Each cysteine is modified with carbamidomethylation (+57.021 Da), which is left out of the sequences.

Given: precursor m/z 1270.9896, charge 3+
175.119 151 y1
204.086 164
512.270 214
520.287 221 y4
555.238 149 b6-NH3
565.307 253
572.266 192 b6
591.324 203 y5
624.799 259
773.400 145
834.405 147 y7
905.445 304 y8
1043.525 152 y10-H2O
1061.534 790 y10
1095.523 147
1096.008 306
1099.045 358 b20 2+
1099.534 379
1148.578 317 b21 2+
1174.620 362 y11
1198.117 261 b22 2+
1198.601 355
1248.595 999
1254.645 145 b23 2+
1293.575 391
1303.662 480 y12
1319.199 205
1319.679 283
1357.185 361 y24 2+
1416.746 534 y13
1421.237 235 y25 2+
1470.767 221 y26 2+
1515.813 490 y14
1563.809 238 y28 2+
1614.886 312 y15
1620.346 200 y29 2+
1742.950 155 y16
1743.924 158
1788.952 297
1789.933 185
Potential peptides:
  ATNEGVLSVVKPLDYEESHQVVLEIGVANEAPFTR, confident
Molecular formula: C169H268N44O56 | Calculated monoisotopic mass: 3809.9476 Da | Matched intensity: 60% | Bonds covered: 17 of 34 | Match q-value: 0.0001 | Protein match: Desmocollin-3 (DSC3, Q28060) | Organism: Bos taurus | Observed mass: 3809.947 Da

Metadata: Species: Bos taurus. Sample conditions: strain: Holstein; material: rumen epithelium. Protease used: trypsin. For these measurements the instrument was Q Exactive HF and fragmentation was done by HCD.